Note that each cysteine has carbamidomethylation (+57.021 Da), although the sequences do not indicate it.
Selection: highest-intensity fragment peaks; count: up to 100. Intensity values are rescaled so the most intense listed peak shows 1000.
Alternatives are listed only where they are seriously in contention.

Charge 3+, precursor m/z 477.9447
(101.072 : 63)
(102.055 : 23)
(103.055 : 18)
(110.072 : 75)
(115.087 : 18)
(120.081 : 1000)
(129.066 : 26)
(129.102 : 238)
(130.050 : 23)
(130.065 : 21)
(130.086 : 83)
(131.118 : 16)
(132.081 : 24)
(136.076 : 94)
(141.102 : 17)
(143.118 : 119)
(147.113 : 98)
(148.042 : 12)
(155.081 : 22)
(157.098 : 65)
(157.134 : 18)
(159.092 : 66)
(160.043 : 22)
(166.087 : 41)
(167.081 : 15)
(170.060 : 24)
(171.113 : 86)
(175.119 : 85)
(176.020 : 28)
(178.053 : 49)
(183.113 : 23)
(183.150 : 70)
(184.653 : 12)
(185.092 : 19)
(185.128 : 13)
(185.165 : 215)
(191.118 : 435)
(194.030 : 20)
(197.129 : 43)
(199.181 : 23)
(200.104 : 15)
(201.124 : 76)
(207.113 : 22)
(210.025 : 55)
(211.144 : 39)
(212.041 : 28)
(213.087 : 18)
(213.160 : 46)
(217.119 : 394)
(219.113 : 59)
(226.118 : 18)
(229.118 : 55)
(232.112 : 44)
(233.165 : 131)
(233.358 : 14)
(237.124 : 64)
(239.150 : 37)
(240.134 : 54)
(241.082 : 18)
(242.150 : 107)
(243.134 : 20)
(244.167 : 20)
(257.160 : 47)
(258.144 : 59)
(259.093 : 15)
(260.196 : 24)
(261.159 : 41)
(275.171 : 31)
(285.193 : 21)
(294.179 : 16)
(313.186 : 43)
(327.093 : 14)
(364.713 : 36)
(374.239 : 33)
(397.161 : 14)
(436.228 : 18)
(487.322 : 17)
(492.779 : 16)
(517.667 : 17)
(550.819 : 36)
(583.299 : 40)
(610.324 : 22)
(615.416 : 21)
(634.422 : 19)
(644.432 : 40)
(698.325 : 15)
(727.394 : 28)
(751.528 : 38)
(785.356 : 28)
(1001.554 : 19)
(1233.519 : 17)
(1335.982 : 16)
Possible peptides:
* AFLVEEQKIVQK (confidence 99%)
Modifications: none
Elemental formula: C66H110N16O19
Calculated monoisotopic mass: 1430.8133 Da
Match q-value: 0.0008
Residues the ladder does not order: A1-F2, E5-Q7
Ion assignments: 101.07 -> immonium Q, 102.06 -> immonium E, 120.08 -> immonium F, 129.10 -> y1-H2O, 130.09 -> y1-NH3, 147.11 -> y1, 191.12 -> a2, 219.11 -> b2, 244.17 -> y4(2+), 257.16 -> y2-H2O, 258.14 -> y2-NH3, 275.17 -> y2, 374.24 -> y3, 487.32 -> y4, 550.82 -> y9(2+), 615.42 -> y5, 1001.55 -> y8
Likely also present: VASDFFNR, 2+, precursor 478.23. Ions: 171.11 -> b2, 175.12 -> y1, 436.23 -> y3, 583.30 -> y4, 698.33 -> y5, 785.36 -> y6

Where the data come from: The sample derives from Macrostomum lignano. Recorded for this sample: strain: DV1. Protein cleavage by trypsin. Note that the data were acquired on Q Exactive with HCD fragmentation.